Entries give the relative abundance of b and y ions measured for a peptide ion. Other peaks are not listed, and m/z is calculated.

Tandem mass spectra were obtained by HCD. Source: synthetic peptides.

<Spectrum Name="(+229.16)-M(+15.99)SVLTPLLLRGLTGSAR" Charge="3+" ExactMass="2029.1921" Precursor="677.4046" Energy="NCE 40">
<moz>175.119 246.156 333.188 377.206 390.210 409.236 464.238 465.778 491.257 522.320 563.306 578.862 604.341 627.388 661.363 676.390 677.912 734.454 777.438 783.988 827.504 893.029 928.547 930.548 987.575 1043.632 1100.659 1253.769 1354.817 1654.001</moz>
<ab>100 8 3 7 14 5 7 6 17 5 16 2 10 47 77 14 12 18 21 69 60 3 1 5 6 2 2 6 2 2</ab>
<ann>"y1" "y2" "y3" "b1" "y4" "y8++" "b2" "y9++" "y5" "y10++" "b3" "y11++" "y6" "y12++" "y7" "b4" "y13++" "y14++" "b5" "y15++" "y16++" "b15++" "b16++" "y9" "b7" "y10" "b8" "y12" "y13" "y16"</ann>
</Spectrum>

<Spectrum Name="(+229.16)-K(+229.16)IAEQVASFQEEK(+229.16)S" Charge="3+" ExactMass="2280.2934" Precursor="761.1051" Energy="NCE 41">
<moz>294.218 350.760 386.278 450.800 463.308 514.829 564.363 587.428 592.350 599.882 643.398 700.512 721.393 771.549 849.452 900.592 996.520 1028.651 1083.552 1127.719 1154.589 1198.756</moz>
<ab>16 19 30 71 27 100 26 24 18 14 6 7 17 8 7 14 4 10 4 3 3 1</ab>
<ann>"b1++" "b2++" "b3++" "b4++" "y2" "b5++" "b6++" "b1" "y3" "b7++" "b8++" "b2" "y4" "b3" "y5" "b4" "y6" "b5" "y7" "b6" "y8" "b7"</ann>
</Spectrum>

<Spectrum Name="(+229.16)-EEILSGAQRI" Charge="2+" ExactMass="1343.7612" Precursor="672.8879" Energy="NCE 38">
<moz>288.203 359.213 488.255 544.320 601.339 607.341 631.352 714.424 744.436 801.456 857.520 858.477 929.514 986.563 1057.573</moz>
<ab>15 77 100 15 92 69 38 54 38 23 31 38 31 23 15</ab>
<ann>"y2" "b1" "b2" "y5" "b3" "b9++" "y6" "b4" "y7" "b5" "y8" "b6" "b7" "y9" "b8"</ann>
</Spectrum>

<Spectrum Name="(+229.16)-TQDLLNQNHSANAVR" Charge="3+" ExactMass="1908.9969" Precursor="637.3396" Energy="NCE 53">
<moz>175.119 274.187 331.218 345.224 459.276 530.305 574.303 617.337 687.387 754.395 800.472 914.514</moz>
<ab>32 4 19 4 19 7 100 8 12 2 2 1</ab>
<ann>"y1" "y2" "b1" "y3" "b2" "y5" "b3" "y6" "b4" "y7" "b5" "b6"</ann>
</Spectrum>